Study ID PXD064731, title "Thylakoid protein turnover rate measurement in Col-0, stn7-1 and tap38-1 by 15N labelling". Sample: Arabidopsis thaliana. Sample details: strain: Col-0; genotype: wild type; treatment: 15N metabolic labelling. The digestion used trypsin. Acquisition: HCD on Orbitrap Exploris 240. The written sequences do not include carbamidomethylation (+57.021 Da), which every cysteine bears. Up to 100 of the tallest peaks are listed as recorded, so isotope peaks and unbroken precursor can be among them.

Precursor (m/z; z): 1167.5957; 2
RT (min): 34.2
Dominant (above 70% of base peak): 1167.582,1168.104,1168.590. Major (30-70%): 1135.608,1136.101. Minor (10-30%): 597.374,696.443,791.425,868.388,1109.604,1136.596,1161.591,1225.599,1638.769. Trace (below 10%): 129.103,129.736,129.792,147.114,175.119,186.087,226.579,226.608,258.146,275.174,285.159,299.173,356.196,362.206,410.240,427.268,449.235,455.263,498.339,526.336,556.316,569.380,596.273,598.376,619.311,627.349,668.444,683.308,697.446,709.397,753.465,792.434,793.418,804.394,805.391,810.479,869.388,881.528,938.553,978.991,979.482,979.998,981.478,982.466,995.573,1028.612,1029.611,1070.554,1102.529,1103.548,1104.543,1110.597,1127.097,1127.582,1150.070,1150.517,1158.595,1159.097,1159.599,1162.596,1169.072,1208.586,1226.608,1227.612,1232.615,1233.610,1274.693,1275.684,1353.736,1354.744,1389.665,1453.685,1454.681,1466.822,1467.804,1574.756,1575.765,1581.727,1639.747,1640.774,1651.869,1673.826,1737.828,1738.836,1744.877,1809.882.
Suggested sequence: KIGQVAVGGAGGNPFLGQSM[+15.9949]SSQK (0.99)
Precursor error: -1.3 ppm; Bond coverage: 19 of 23
Matched peaks: 129.10 is y(1)-H2O, 147.11 is y(1), 186.09 is internal GQ, 258.15 is y(2)-NH3, 275.17 is y(2), 285.16 is internal GQV, 299.17 is internal IGQ, 356.20 is internal GQVA, 362.21 is y(3), 410.24 is b(4)-NH3, 427.27 is b(4), 449.24 is y(4), 526.34 is b(5), 569.38 is a(6), 596.27 is y(5), 597.37 is b(6), 598.38 is b(6) isotope, 619.31 is y(6)-CH4SO, 683.31 is y(6), 696.44 is b(7), 697.45 is b(7) isotope, 753.47 is b(8), 804.39 is y(8)-CH4SO, 805.39 is y(8)-CH4SO isotope, 810.48 is b(9), 868.39 is y(8), 869.39 is y(8) isotope, 881.53 is b(10), 938.55 is b(11), 981.48 is y(9), 995.57 is b(12), 1103.55 is y(23)++, 1109.60 is b(13), 1135.61 is precursor-CH4SO++, 1136.10 is precursor-CH4SO++ isotope, 1136.60 is precursor-CH4SO++ 2nd isotope, 1158.60 is precursor-H2O++, 1159.10 is precursor-H2O++ isotope, 1159.60 is precursor-H2O++ 2nd isotope, 1161.59 is y(11)-CH4SO, 1162.60 is y(11)-CH4SO isotope, 1208.59 is y(11)-NH3, 1225.60 is y(11), 1226.61 is y(11) isotope, 1227.61 is y(11) 2nd isotope, 1353.74 is b(15), 1354.74 is b(15) isotope, 1453.69 is y(14), 1454.68 is y(14) isotope, 1466.82 is b(16), 1574.76 is y(17)-CH4SO, 1575.77 is y(17)-CH4SO isotope, 1581.73 is y(16), 1638.77 is y(17), 1673.83 is y(18)-CH4SO, 1737.83 is y(18), 1738.84 is y(18) isotope, 1744.88 is y(19)-CH4SO